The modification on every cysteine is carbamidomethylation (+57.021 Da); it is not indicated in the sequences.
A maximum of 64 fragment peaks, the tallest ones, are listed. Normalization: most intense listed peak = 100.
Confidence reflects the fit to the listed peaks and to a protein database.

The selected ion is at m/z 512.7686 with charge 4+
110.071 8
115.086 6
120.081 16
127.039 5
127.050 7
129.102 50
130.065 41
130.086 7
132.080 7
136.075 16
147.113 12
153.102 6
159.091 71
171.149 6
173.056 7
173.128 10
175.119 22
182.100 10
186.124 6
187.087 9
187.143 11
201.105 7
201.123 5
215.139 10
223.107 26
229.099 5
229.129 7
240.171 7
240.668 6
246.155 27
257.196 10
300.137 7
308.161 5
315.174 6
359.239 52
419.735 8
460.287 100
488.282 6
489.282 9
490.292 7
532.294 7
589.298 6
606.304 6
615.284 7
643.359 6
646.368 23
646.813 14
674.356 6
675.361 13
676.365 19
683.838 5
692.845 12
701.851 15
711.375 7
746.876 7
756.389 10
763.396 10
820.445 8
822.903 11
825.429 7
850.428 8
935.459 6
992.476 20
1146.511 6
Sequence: KKPMASLDGKGDSSWTLAR
Certainty: firm
Other candidates: none found
PTMs: none
Molecular formula: C88H146N26O28S
Calculated mass: 2047.0521 Da
Matched intensity: 61%
From protein: Leucine-rich repeats and immunoglobulin-like domains protein 1 (LRIG1, Q96JA1)
Observed mass: 2047.045 Da
Peak identities: {"b2^2": 129.10, "W immonium": 159.09, "internal DG": 173.06, "internal SL-CO": 173.13, "y1": 175.12, "internal GK": 186.12, "internal TL-CO": 187.14, "internal PM-CO": 201.11, "internal SL": 201.12, "internal TL": 215.14, "internal PM": 229.10, "y2-NH3": 229.13, "b2-NH3": 240.17, "y2": 246.16, "b2": 257.20, "internal PMA": 300.14, "y5-NH3^2": 315.17, "y3": 359.24, "y4": 460.29, "y11^2": 589.30, "b12-NH3^2": 606.30, "b6": 643.36, "y5": 646.37, "y12^2": 646.81, "b14-H2O^2": 692.85, "b14^2": 701.85, "y14^2": 746.88, "y8": 935.46, "y9": 992.48}

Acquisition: Organism: Homo sapiens. Proteins were subjected to digestion with trypsin. The experiment used HCD for fragmentation.